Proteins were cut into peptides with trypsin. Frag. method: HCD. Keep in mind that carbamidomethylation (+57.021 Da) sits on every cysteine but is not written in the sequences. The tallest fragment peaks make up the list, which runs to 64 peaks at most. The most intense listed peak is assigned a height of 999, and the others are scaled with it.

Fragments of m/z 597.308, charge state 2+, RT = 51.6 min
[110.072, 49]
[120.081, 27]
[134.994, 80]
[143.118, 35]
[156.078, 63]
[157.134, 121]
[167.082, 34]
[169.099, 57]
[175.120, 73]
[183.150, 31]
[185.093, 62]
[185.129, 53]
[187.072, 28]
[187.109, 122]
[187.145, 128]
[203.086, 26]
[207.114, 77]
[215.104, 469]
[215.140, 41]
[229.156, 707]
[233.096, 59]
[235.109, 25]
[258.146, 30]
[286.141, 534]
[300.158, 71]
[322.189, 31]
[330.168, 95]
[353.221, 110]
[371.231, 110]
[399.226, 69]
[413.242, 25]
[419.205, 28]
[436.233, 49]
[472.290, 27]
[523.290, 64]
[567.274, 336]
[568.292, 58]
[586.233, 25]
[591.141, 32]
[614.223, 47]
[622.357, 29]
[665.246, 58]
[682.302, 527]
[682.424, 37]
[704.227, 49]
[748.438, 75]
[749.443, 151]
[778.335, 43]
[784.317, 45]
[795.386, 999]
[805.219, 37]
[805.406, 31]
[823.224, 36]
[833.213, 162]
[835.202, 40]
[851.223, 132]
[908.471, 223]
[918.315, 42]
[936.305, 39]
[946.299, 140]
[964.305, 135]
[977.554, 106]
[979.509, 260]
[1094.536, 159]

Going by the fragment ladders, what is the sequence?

With a charge of 2+, the precursor at m/z 597.308 amounts to 1192.601 Da as a neutral molecule.

Reading the y ions from the C-terminus, with water plus a proton (19.018) as the start:
y1 175.120: +156.102 = R
y2 322.189: +147.069 = F
y3 436.233: +114.044 = N
y4 567.274: +131.041 = M
y5 682.302: +115.028 = D
y6 795.386: +113.084 = L/I
y7 908.471: +113.085 = L/I
y8 979.509: +71.038 = A
y9 1094.536: +115.027 = D
Spacing between the final y ion and MH+: 99.07 = V

Starting from a proton (1.007), the b series reads from the N-terminus:
b2 215.104: +214.097 = possibly D + V (order not shown)
b3 286.141: +71.037 = A
b4 399.226: +113.085 = L/I

Matched peptide: VDAILDMNFR. Calculated mass: 1192.591 Da. The steps do not tell L from I, so the letters chosen there are not shown by the ladders.

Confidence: high, 99%
Ions assigned:
m/z 175.120: y1
m/z 322.189: y2
m/z 436.233: y3
m/z 567.274: y4
m/z 682.302: y5
m/z 795.386: y6
m/z 908.471: y7
m/z 979.509: y8
m/z 1094.536: y9
m/z 215.104: b2
m/z 286.141: b3
m/z 399.226: b4
m/z 419.205: y3-NH3
m/z 187.109: a2
m/z 258.146: a3
m/z 371.231: a4
m/z 157.134: int. AI-CO
m/z 185.129: int. AI
m/z 187.072: int. DA
m/z 300.158: int. DAI
m/z 413.242: int. DAIL
m/z 120.081: Imm-F